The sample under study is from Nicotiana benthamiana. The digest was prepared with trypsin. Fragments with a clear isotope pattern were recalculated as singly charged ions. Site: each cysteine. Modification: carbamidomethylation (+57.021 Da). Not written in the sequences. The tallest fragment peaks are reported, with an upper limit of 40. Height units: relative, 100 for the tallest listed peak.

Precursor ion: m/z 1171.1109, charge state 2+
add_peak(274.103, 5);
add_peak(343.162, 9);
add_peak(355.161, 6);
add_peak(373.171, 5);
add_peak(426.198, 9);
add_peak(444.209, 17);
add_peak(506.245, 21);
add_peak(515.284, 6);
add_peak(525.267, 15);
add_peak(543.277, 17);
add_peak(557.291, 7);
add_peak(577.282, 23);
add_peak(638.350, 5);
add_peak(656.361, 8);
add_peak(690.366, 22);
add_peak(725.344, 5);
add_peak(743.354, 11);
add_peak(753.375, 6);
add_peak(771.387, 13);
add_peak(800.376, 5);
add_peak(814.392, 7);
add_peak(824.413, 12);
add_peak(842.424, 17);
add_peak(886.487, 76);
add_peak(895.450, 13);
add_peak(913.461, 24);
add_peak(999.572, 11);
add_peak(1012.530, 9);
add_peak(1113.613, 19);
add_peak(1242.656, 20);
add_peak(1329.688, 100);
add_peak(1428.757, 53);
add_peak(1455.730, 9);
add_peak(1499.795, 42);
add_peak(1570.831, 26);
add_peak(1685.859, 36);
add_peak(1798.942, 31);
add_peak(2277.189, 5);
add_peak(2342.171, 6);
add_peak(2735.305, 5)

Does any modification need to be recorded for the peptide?
Nope.

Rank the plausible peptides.
AVGDTVLDAAVSENLPVLATEEK
ID confidence: 0.99
Other possibilities: -

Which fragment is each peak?
m/z 274.103: internal GDT
m/z 343.162: b4
m/z 373.171: internal VGDT
m/z 426.198: b5-18
m/z 444.209: b5
m/z 506.245: y4
m/z 515.284: a6
m/z 525.267: b6-18
m/z 543.277: b6
m/z 577.282: y5
m/z 638.350: b7-18
m/z 656.361: b7
m/z 690.366: y6
m/z 753.375: b8-18
m/z 771.387: b8
m/z 824.413: b9-18
m/z 842.424: b9
m/z 886.487: y8
m/z 895.450: b10-18
m/z 913.461: b10
m/z 999.572: y9
m/z 1012.530: b11
m/z 1113.613: y10
m/z 1242.656: y11
m/z 1329.688: y12
m/z 1428.757: y13
m/z 1455.730: b15
m/z 1499.795: y14
m/z 1570.831: y15
m/z 1685.859: y16
m/z 1798.942: y17